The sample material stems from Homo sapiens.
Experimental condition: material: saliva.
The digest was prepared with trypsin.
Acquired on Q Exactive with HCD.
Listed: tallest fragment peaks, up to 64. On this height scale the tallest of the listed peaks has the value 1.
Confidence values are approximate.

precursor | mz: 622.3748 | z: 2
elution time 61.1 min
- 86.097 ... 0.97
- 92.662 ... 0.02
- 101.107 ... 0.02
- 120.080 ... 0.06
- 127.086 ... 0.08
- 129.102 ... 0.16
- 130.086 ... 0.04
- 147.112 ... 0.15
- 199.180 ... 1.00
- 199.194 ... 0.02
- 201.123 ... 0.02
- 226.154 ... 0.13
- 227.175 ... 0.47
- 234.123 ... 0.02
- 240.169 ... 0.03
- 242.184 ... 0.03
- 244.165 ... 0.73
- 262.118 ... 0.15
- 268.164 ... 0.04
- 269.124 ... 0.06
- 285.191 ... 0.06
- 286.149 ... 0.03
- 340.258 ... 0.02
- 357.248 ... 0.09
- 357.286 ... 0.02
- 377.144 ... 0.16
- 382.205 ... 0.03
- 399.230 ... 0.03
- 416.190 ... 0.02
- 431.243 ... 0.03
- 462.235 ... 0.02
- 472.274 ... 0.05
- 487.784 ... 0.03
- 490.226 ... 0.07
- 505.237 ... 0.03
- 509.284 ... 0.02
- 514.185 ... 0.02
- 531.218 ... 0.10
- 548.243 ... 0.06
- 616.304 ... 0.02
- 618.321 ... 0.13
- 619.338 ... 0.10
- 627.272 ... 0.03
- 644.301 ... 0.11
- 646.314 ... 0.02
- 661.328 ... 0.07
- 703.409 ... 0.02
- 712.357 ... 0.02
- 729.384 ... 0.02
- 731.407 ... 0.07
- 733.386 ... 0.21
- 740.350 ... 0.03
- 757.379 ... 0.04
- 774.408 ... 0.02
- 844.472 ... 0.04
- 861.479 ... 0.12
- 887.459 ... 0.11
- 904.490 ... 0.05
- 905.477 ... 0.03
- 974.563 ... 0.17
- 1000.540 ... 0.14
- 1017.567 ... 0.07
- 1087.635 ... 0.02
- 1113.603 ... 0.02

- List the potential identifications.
  IIREIFPDIK
Match probability: 0.90

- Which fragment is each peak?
  86.097 L/I immonium | 101.107 K immonium | 120.080 F immonium | 129.102 y1-H2O | 130.086 y1-NH3 | 147.112 y1 | 199.180 a2 | 227.175 b2 | 242.184 y2-H2O | 286.149 internal RE | 399.230 internal IRE | 431.243 y7²⁺ | 472.274 y4 | 509.284 y8²⁺ | 619.338 y5 | 861.479 y7 | 1000.540 y8-NH3 | 1017.567 y8 | 1113.603 y9-NH3

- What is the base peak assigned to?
  Peak m/z 199.180 -> a2: the first 2 residues (II), charge 1+, minus CO.